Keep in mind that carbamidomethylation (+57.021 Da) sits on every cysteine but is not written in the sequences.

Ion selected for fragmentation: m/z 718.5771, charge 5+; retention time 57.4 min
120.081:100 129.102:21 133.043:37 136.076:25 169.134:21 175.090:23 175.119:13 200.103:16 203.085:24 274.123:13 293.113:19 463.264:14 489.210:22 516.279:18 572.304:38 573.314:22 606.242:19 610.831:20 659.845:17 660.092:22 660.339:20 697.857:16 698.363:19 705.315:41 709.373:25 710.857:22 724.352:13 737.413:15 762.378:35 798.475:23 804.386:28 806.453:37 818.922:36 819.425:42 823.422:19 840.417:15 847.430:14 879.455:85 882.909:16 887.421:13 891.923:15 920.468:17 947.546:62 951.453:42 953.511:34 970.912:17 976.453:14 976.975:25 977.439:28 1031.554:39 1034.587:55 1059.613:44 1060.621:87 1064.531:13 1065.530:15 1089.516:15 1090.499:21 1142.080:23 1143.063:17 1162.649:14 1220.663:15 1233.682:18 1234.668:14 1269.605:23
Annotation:
120.081 immonium F
129.102 y1-H2O
133.043 immonium C(cam)
136.076 immonium Y
200.103 internal AAG
572.304 y6
697.857 y13++
698.363 y13++ 13C
762.378 y14++
798.475 y8
806.453 b8
818.922 y15++
819.425 y15++ 13C
879.455 y25+++
920.468 b18++
953.511 b9
1142.080 y21++
Interpretation: LQHGTIVGFPGAKPYEGSILEADCHILIPAAGEK (0.90)
Modified residues: only the fixed ones | Mass error: +1.2 ppm | Share of listed intensity explained: 35% | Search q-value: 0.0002
Further peaks fit a co-eluting peptide: AMAQSPLNLLSYK (2+), giving b2 203.085, b3 274.123, b5 489.210, y9 1034.587, y10 1162.649, y11 1233.682

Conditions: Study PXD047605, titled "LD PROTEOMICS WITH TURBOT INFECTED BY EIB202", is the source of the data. The sample analysed here came from Scophthalmus maximus. Enzyme used for proteolysis: trypsin. Fragmentation: HCD; instrument: Q Exactive HF.